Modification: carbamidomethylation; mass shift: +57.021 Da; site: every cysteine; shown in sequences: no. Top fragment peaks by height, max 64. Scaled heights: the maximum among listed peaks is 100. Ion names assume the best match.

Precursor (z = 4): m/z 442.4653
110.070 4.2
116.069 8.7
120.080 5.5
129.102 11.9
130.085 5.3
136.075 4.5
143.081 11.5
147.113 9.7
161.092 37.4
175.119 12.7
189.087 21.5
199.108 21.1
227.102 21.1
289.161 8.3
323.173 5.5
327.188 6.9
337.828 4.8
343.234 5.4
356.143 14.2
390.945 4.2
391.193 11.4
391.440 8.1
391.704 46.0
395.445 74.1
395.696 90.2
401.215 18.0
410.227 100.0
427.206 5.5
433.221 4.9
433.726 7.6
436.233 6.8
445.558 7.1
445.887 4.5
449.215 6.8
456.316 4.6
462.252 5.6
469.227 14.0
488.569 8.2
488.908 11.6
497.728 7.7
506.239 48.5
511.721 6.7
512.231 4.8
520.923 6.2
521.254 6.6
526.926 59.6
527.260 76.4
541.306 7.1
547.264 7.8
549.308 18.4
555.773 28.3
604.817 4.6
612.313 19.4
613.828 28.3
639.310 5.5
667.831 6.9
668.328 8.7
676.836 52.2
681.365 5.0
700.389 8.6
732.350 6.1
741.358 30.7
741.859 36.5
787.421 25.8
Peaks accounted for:
m/z 175.119: y1
m/z 289.161: y2
m/z 323.173: y5^2+
m/z 391.704: y6^2+
m/z 449.215: y7^2+
m/z 506.239: y8^2+
m/z 337.828: y8^3+
m/z 555.773: y9^2+
m/z 612.313: y10^2+
m/z 676.836: y11^2+
m/z 741.358: y12^2+
m/z 526.926: y13^3+
m/z 395.445: y13^4+
m/z 189.087: b2
m/z 497.728: y8-NH3^2+
m/z 547.264: y9-NH3^2+
m/z 667.831: y11-H2O^2+
m/z 668.328: y11-NH3^2+
m/z 732.350: y12-H2O^2+
m/z 161.092: a2
m/z 356.143: internal-PEE
m/z 469.227: internal-PEEL
m/z 110.070: Imm-H
m/z 395.696: y13^4+ iso1
m/z 527.260: y13^3+ iso1
m/z 741.859: y12^2+ iso1
Proposed peptide: TSPEELVNDHARENR [0.99]
Formula: C71H115N25O28 | Mass error: -1.3 ppm | Share of listed intensity explained: 62% | Bonds covered: 11 of 14 | Neutral mass: 1765.832 Da | Order taken from the database: T1-S2, A11-E13

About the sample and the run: Conditions of this sample: run type: standard. Peptides were fragmented with HCD. The peptides are synthetic standards.